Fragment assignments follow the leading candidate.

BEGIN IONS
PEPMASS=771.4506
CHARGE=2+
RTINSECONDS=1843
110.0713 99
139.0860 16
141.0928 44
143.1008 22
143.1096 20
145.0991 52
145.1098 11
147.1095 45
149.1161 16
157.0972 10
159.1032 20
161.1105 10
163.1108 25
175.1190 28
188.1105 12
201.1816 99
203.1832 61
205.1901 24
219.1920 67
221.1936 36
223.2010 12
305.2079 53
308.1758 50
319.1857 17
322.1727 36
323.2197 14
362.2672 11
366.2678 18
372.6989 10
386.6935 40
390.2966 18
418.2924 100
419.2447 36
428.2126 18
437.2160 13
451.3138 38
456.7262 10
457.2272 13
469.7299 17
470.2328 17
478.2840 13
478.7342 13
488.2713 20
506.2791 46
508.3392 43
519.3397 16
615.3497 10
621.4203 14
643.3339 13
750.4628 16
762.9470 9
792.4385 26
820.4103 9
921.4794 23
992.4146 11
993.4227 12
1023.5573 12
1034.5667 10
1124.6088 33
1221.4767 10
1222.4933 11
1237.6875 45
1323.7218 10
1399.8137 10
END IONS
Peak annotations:
| m/z | ion |
|---|---|
| 451.3138 | y1 +K[+304.2054] |
| 508.3392 | y2 +G |
| 621.4203 | y3 +I |
| 750.4628 | y4 +E |
| 1023.5573 | y7 +GTD |
| 1124.6088 | y8 +T |
| 418.2924 | b1 +[+304.2054]-I |
| 519.3397 | b2 +T |
| 792.4385 | b5 +GTD |
| 921.4794 | b6 +E |
| 1034.5667 | b7 +I |
| 390.2966 | a1 |
| 762.9470 | parent-NH3++ |
Proposed sequence: [+304.2054]-ITGTDEIGK[+304.2054]
ID confidence: confident, 99%
Other candidates: nothing close
Chemical formula: C53[13C]14H116N16[15N]2O22
Calculated mass: 1540.8922 Da
Matched intensity: 21%
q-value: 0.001
Protein: DUF7802 domain-containing protein (C7M84_011949, A0A423T0L7)
Protein's organism: Penaeus vannamei

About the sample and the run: Sample organism: Penaeus vannamei. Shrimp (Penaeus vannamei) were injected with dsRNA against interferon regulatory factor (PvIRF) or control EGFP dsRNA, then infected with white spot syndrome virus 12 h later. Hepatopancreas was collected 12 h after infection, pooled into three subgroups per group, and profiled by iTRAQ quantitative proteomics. Sample details: material: hepatopancreas; treatment: white spot syndrome virus infection; time: 12 h post infection. The protease used was trypsin. Analysis was carried out on Q Exactive HF.